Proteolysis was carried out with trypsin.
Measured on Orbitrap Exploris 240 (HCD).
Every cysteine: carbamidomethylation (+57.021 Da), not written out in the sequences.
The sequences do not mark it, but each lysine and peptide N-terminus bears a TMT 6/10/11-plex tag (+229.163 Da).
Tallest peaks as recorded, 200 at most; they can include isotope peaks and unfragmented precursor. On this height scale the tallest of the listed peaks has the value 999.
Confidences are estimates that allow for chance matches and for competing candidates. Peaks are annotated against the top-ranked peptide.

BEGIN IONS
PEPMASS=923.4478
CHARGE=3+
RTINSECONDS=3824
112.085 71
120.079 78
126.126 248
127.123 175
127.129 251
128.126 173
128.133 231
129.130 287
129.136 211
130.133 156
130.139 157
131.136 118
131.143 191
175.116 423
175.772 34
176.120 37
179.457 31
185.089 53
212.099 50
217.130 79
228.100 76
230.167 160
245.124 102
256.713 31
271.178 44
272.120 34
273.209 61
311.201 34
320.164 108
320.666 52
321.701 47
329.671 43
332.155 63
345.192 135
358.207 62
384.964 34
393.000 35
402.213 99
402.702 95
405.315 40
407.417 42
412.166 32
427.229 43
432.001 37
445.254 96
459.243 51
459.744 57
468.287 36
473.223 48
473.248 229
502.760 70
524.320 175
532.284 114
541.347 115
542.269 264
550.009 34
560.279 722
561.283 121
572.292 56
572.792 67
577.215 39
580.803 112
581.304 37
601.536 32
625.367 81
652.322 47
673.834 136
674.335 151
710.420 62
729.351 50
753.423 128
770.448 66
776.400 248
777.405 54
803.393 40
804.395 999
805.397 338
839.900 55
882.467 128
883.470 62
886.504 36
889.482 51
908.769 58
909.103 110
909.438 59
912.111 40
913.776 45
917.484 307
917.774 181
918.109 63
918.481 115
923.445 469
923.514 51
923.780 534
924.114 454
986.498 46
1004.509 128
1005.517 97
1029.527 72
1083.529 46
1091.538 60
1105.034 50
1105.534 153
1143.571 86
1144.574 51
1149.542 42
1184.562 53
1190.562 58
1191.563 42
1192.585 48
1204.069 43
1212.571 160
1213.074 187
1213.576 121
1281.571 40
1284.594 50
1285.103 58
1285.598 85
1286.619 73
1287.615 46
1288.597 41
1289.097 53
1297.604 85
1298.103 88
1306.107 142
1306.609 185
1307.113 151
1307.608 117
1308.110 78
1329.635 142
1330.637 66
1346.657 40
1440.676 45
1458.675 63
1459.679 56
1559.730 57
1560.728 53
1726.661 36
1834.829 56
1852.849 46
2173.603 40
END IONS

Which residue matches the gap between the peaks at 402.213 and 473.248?
The separation is 71.035, consistent with alanine (A) at residue mass 71.037.

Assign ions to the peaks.
112.085 imm R-NH3 | 120.079 imm F | 126.126 tag reporter | 127.123 tag reporter | 127.129 tag reporter | 128.126 tag reporter | 128.133 tag reporter | 129.130 tag reporter | 129.136 tag reporter | 130.133 tag reporter | 130.139 tag reporter | 131.136 tag reporter | 131.143 tag reporter | 175.116 y(1) | 176.120 y(1) M+1 | 185.089 internal-SP | 217.130 internal-PF-CO | 230.167 cleaved tag | 245.124 internal-PF | 271.178 y(4)++ | 321.701 y(5)++ | 332.155 internal-SPF | 345.192 b(1) | 358.207 internal-PFI | 402.213 b(2) | 445.254 a(3) | 468.287 internal-TPLR | 473.248 b(3) | 524.320 y(4)-NH3 | 532.284 a(4) | 541.347 y(4) | 542.269 b(4)-H2O | 560.279 b(4) | 561.283 b(4) M+1 | 572.292 y(9)-NH3++ | 572.792 y(9)-NH3++ M+1 | 580.803 y(9)++ | 581.304 y(9)++ M+1 | 625.367 y(5)-NH3 | 673.834 y(11)++ | 674.335 y(11)++ M+1 | 729.351 y(12)-H2O++ | 753.423 y(6)-NH3 | 770.448 y(6) | 776.400 a(6) | 777.405 a(6) M+1 | 804.395 b(6) | 805.397 b(6) M+1 | 882.467 y(7)-NH3 | 883.470 y(7)-NH3 M+1 | 889.482 a(7) | 917.484 b(7) | 917.774 prec-NH3+++ | 918.109 prec-NH3+++ M+1 | 918.481 b(7) M+1 | 923.445 prec+++ | 923.780 prec+++ M+1 | 924.114 prec+++ M+2 | 986.498 b(8)-H2O | 1004.509 b(8) | 1005.517 b(8) M+1 | 1029.527 y(8)-NH3 | 1091.538 b(9) | 1105.034 y(19)++ | 1143.571 y(9)-NH3 | 1144.574 y(9)-NH3 M+1 | 1192.585 b(10) | 1204.069 y(22)-NH3++ | 1212.571 y(22)++ | 1213.074 y(22)++ M+1 | 1213.576 y(22)++ M+2 | 1288.597 b(22)-H2O++ | 1289.097 b(22)-H2O++ M+1 | 1297.604 b(22)++ | 1298.103 b(22)++ M+1 | 1329.635 y(11)-NH3 | 1330.637 y(11)-NH3 M+1 | 1346.657 y(11) | 1458.675 y(12)-NH3 | 1459.679 y(12)-NH3 M+1 | 1559.730 y(13)-NH3 | 1560.728 y(13)-NH3 M+1 | 1834.829 y(16)-NH3

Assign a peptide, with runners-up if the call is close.
DGASPFISSTTEGENFEQTPLRR (0.99)

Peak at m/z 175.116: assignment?
mz=175.116; ion=y(1); description=the last residue (R), charge 1+

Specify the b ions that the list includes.
b1, b2, b3, b4, b6, b7, b8, b9, b10 and b22.

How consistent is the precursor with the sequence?
Error in ppm: -14.4 (calculated m/z 923.4611).